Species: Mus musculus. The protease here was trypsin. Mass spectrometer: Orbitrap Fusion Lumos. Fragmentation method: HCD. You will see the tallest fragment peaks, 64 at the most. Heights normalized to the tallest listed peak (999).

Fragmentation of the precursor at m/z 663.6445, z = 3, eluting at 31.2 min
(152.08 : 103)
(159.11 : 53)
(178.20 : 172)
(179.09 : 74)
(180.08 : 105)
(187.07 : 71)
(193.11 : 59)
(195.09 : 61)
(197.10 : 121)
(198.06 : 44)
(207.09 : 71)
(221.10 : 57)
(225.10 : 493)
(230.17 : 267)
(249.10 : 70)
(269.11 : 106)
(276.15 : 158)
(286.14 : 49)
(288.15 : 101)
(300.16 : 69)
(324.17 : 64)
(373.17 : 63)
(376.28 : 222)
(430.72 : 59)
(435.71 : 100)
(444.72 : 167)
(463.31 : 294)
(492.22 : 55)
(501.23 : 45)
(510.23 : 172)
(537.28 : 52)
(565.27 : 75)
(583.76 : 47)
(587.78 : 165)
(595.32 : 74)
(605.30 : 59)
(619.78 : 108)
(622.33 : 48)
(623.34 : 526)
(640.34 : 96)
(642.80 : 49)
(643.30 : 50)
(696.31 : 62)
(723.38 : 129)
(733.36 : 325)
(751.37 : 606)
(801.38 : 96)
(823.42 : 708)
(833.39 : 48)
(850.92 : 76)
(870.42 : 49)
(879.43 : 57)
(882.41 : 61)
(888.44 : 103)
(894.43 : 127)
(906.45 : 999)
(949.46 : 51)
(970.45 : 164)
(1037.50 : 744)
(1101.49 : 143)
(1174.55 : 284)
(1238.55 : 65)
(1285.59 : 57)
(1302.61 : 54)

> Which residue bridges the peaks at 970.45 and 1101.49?
The distance between the peaks is 131.04, which fits the residue mass of methionine (M), 131.04.

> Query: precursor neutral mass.
1987.912 Da; that is (m/z − 1.00728) times 3.

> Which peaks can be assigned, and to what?
376.28 y1
463.31 y2
623.34 y3
823.42 y5
970.45 y6
1101.49 y7
1238.55 y8
619.78 y8 2+
833.39 y12 2+
225.10 b2
324.17 b3
510.23 b5
751.37 b7
888.44 b8
444.72 b8 2+
583.76 b10 2+
906.45 y6-CH4SO
1037.50 y7-CH4SO
1174.55 y8-CH4SO
587.78 y8-CH4SO 2+
1302.61 y9-CH4SO
801.38 y12-CH4SO 2+
207.09 b2-H2O
492.22 b5-H2O
605.30 b6-H2O
733.36 b7-H2O
870.42 b8-H2O
435.71 b8-H2O 2+
501.23 b9-H2O 2+
197.10 a2
723.38 a7
187.07 internal GE
269.11 internal HM
286.14 internal VGE
300.16 internal GEL
373.17 internal SVGE
230.17 cleaved tag

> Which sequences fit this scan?
HSVGELQHMM(+15.99)AEC(+57.02)SK(+229.16) [strong]

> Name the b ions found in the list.
b2, b3, b5, b7, b8 and b10.